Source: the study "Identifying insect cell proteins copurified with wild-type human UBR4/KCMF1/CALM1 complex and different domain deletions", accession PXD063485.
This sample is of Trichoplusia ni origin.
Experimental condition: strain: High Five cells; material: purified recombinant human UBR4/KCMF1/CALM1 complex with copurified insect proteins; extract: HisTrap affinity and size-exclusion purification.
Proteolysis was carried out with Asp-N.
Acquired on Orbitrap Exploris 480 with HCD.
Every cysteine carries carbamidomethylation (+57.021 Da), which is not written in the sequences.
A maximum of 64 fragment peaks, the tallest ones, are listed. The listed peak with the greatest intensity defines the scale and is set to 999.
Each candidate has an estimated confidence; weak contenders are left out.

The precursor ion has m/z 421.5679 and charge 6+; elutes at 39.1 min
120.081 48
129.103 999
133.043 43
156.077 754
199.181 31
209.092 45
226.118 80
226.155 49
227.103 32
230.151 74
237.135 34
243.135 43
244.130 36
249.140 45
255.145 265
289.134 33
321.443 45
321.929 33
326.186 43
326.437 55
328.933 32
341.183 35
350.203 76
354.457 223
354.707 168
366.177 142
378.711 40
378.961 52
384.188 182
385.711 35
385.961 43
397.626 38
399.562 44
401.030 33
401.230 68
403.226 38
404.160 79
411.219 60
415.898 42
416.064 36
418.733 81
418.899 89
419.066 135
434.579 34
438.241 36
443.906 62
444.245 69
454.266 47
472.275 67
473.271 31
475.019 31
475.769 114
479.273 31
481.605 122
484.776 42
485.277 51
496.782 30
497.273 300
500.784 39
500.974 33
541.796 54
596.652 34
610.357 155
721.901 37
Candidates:
* DKCPKCKGKKVLNETKILEVH 99%
Mods: only the fixed ones; Molecular formula: C109H190N32O32S2; Calculated mass: 2523.3665 Da; Precursor mass error: -1.1 ppm; Cleavages seen: 10 of 20; Precursor neutral mass: 2523.364 Da; Peptide ends: one end was not made by the enzyme; Order taken from the database: D1-K2, P4-V11, E14-K16
Interpreted peaks:
mz,ion
156.077,y1
255.145,y2
384.188,y3
497.273,y4
249.140,y4(2+)
610.357,y5
484.776,y8(2+)
541.796,y9(2+)
244.130,b2
404.160,b3
443.906,b11(3+)
721.901,b12(2+)
481.605,b12(3+)
237.135,y2-H2O
366.177,y3-H2O
475.769,y8-H2O(2+)
226.118,b2-H2O
227.103,b2-NH3
418.733,precursor-NH3(6+)
226.155,int. PK
230.151,int. TK
243.135,int. LE
289.134,int. KC
472.275,int. ETKI
133.043,imm(C(cam))
418.899,precursor-NH3(6+) 13C
419.066,precursor-NH3(6+) 13C2
444.245,b11(3+) 13C
485.277,y8(2+) 13C